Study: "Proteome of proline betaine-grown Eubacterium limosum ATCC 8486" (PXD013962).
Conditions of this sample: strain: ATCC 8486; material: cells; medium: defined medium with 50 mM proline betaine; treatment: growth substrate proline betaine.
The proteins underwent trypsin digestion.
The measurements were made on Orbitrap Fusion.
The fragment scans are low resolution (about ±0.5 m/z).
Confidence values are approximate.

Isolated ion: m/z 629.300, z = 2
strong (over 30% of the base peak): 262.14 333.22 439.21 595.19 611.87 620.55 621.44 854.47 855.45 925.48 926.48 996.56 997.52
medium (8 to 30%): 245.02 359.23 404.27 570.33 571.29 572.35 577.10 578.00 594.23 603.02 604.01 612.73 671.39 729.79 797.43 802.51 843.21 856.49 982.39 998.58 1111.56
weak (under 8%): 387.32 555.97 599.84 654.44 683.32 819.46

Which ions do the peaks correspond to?
y3 = 439.21 | y4 = 570.33 | y5 = 683.32 | y6 = 797.43 | y7 = 854.47 | y8 = 925.48 | y9 = 996.56 | y10^2 = 555.97 | b2 = 262.14 | b3 = 333.22 | b4 = 404.27 | b8 = 819.46 | b9 = 982.39 | b10 = 1111.56 | b2-NH3 = 245.02 | b4-NH3 = 387.32 | b7-NH3 = 671.39 | b8-NH3 = 802.51 | precursor-H2O^2 = 620.55 | y4 13C = 571.29 | y7 13C = 855.45 | y9 13C = 997.52

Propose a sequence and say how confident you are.
FNAAGNIMYEK, 0.99